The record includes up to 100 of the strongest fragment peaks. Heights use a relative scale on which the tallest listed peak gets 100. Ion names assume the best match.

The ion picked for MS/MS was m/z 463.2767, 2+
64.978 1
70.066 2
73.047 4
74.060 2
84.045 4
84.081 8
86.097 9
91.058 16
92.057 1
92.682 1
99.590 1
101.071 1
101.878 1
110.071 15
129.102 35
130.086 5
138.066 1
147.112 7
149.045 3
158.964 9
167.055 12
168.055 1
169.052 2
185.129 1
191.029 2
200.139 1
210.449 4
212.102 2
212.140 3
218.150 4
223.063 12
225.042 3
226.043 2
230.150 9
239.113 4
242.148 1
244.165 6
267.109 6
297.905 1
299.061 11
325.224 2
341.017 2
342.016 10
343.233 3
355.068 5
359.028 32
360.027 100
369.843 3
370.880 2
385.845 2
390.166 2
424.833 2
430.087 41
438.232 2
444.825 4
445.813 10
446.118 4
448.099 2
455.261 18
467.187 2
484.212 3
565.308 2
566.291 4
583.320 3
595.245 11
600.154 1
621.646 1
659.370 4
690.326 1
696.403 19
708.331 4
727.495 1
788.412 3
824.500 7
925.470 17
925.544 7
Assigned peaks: 147.112 y1 | 244.165 y2 | 455.261 y4 | 583.320 y5 | 696.403 y6 | 824.500 y7 | 230.150 b2 | 343.233 b3 | 129.102 y1-18 | 130.086 y1-17 | 438.232 y4-17 | 566.291 y5-17 | 212.140 b2-18 | 325.224 b3-18 | 74.060 a1 | 925.544 p | 70.066 Imm-P | 84.045 Imm-Q-17 | 84.081 Imm-K-17 | 86.097 Imm-L/I | 101.071 Imm-Q
ID: TKLQPNPK, probability 0.99
Modifications: none; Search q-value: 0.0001; Source protein: NADH-quinone oxidoreductase subunit D (nuoD, A0A060HPD0); Location: 306-313; Residues whose order the peaks leave open: P5-N6

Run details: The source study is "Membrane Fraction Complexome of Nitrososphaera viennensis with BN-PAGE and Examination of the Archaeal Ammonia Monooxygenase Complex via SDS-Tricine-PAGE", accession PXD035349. Material from Nitrososphaera viennensis EN76 was analysed. Sample conditions: strain: EN76; material: membrane fraction; medium: freshwater medium with ammonium chloride and pyruvate; setting: continuous bioreactor culture; extract: n-dodecyl-beta-D-maltoside solubilised membrane proteins, gel bands. The protease used was trypsin. The instrument was Q Exactive HF. Note that fragments of known charge are reported as if singly charged.